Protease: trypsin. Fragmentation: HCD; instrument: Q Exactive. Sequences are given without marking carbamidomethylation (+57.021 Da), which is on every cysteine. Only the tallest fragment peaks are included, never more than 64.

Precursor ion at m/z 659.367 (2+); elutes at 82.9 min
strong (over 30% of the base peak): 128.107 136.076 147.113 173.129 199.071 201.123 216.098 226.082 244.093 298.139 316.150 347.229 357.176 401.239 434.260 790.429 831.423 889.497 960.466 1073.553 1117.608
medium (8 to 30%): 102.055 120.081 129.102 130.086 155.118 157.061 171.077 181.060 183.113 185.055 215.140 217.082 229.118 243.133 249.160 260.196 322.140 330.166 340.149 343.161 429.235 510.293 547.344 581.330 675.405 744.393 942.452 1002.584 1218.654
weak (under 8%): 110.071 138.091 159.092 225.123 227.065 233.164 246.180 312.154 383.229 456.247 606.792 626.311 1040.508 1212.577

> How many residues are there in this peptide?
Length: 12 residues.

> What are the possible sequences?
- VTDIVDQISTVK	0.99

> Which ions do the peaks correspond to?
  129.102 y1-H2O
  130.086 y1-NH3
  147.113 y1
  173.129 a2
  183.113 b2-H2O
  199.071 int(TD-H2O)
  201.123 b2
  216.098 int(DQ-CO)
  217.082 int(TD)
  229.118 int(DI)
  244.093 int(DQ)
  246.180 y2
  298.139 b3-H2O
  312.154 int(TDI-H2O)
  316.150 b3
  330.166 int(TDI)
  343.161 int(VDQ)
  347.229 y3
  357.176 int(DQI)
  401.239 a4
  429.235 b4
  434.260 y4
  456.247 int(IVDQ)
  510.293 b5-H2O
  547.344 y5
  675.405 y6
  790.429 y7
  889.497 y8
  1002.584 y9
  1117.608 y10
  1218.654 y11

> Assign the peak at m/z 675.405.
The m/z 675.405 peak is y6, meaning the last 6 residues (QISTVK), charge 1+.

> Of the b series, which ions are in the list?
b2, b3 and b4.